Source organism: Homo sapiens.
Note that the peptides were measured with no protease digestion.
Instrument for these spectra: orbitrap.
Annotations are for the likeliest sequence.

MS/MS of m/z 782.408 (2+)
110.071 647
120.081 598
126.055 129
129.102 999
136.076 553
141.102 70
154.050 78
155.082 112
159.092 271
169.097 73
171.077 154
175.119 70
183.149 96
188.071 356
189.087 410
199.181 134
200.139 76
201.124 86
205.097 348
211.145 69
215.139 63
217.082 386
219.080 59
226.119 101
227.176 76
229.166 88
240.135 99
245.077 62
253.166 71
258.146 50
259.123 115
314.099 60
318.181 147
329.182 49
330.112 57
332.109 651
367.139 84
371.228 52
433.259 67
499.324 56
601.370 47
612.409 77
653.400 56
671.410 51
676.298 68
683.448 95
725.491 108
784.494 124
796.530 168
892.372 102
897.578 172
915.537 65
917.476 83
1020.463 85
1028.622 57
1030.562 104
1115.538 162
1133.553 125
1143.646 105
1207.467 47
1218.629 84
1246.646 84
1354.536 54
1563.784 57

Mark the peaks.
mz,ion
159.09,Imm-W
189.09,a2
205.10,y1
217.08,b2
314.10,b3-H2O
318.18,y2
329.18,int AKE
332.11,b3
371.23,int EKL
499.32,int KEKL
892.37,b8
1020.46,b9
1115.54,b10-H2O
1133.55,b10
1246.65,b11

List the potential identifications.
SEDMTAKEKLLLW - 99%

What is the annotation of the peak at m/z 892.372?
The ion at m/z 892.372 is b8, corresponding to the first 8 residues (SEDMTAKE), charge 1+.

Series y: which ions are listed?
y1 and y2.

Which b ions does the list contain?
b2, b3, b8, b9, b10 and b11.

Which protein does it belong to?
Plectin (PLEC, Q15149), residues 292 to 304.